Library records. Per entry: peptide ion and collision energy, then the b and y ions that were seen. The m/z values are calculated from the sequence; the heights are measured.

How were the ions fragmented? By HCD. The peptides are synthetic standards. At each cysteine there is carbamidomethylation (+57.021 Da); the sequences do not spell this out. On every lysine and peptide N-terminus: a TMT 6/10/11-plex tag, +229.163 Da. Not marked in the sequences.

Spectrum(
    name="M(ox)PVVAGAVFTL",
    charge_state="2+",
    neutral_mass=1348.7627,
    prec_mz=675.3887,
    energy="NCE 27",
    data=[(132.102, 4, "y1"), (233.150, 51, "y2"), (377.206, 5, "b1"), (380.218, 20, "y3"), (573.327, 5, "b3"), (672.395, 18, "b4"), (743.432, 11, "b5"), (800.454, 19, "b6"), (871.491, 100, "b7"), (970.559, 97, "b8"), (1117.628, 27, "b9")]
)

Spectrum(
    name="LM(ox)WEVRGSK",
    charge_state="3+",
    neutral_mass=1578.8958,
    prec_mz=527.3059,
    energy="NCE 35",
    data=[(338.719, 2, "y4++"), (343.254, 10, "b1"), (376.276, 6, "y1"), (388.253, 100, "y5++"), (452.774, 1, "y6++"), (463.308, 6, "y2"), (490.290, 6, "b2"), (520.329, 30, "y3"), (530.794, 1, "b6++"), (545.814, 4, "y7++"), (676.369, 7, "b3"), (805.412, 10, "b4"), (904.480, 1, "b5")]
)

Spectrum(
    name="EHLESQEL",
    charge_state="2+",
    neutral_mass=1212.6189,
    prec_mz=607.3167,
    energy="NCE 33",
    data=[(132.102, 13, "y1"), (261.145, 9, "y2"), (359.213, 13, "b1"), (369.703, 100, "b4++"), (389.203, 4, "y3"), (413.219, 56, "b5++"), (476.235, 4, "y4"), (477.248, 79, "b6++"), (496.272, 70, "b2"), (541.769, 92, "b7++"), (609.356, 45, "b3"), (738.398, 78, "b4"), (825.430, 27, "b5"), (953.489, 15, "b6"), (1082.532, 4, "b7")]
)

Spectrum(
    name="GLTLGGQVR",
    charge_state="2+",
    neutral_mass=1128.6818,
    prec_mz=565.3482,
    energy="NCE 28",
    data=[(175.119, 100, "y1"), (274.187, 7, "y2"), (287.192, 19, "b1"), (400.276, 32, "b2"), (459.267, 3, "y4"), (501.323, 26, "b3"), (516.289, 18, "y5"), (614.407, 39, "b4"), (629.373, 15, "y6"), (671.429, 24, "b5"), (728.450, 13, "b6"), (730.421, 25, "y7"), (843.505, 8, "y8"), (856.509, 52, "b7"), (955.577, 28, "b8")]
)

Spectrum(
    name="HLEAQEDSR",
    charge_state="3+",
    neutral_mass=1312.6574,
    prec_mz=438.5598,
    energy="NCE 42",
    data=[(175.119, 20, "y1"), (184.118, 9, "b1++"), (240.660, 6, "b2++"), (262.151, 72, "y2"), (305.182, 9, "b3++"), (367.229, 100, "b1"), (377.178, 8, "y3"), (480.313, 20, "b2"), (506.221, 10, "y4"), (609.356, 14, "b3"), (634.279, 4, "y5"), (680.393, 4, "b4"), (705.316, 7, "y6")]
)

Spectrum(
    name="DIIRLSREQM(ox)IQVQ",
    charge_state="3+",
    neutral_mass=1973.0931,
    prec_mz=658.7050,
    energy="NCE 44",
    data=[(147.076, 100, "y1"), (246.145, 19, "y2"), (345.197, 81, "b1"), (364.237, 21, "b4++"), (420.779, 8, "b5++"), (458.281, 53, "b2"), (464.295, 5, "b6++"), (542.345, 9, "b7++"), (571.365, 18, "b3"), (606.867, 49, "b8++"), (670.896, 18, "b9++"), (727.466, 2, "b4"), (927.582, 3, "b6")]
)

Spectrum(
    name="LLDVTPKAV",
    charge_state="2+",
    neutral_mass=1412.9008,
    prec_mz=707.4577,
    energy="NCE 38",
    data=[(343.254, 56, "b1"), (456.338, 24, "b2"), (546.381, 4, "y3"), (571.365, 88, "b3"), (613.400, 26, "b7++"), (643.434, 100, "y4"), (648.918, 21, "b8++"), (670.434, 29, "b4"), (744.482, 30, "y5"), (771.481, 38, "b5"), (843.550, 26, "y6"), (958.577, 15, "y7"), (1071.661, 16, "y8")]
)

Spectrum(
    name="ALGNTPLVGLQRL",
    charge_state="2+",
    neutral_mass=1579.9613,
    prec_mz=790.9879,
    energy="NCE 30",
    data=[(288.203, 8, "y2"), (301.207, 100, "b1"), (414.291, 70, "b2"), (416.262, 8, "y3"), (471.313, 23, "b3"), (498.814, 5, "y9++"), (585.356, 36, "b4"), (586.367, 40, "y5"), (685.436, 11, "y6"), (686.403, 68, "b5"), (725.441, 50, "b12++"), (798.520, 6, "y7"), (895.572, 54, "y8"), (995.609, 37, "b8"), (996.620, 43, "y9"), (1052.630, 17, "b9"), (1110.663, 12, "y10"), (1165.714, 9, "b10"), (1167.684, 42, "y11"), (1280.769, 32, "y12"), (1293.773, 5, "b11")]
)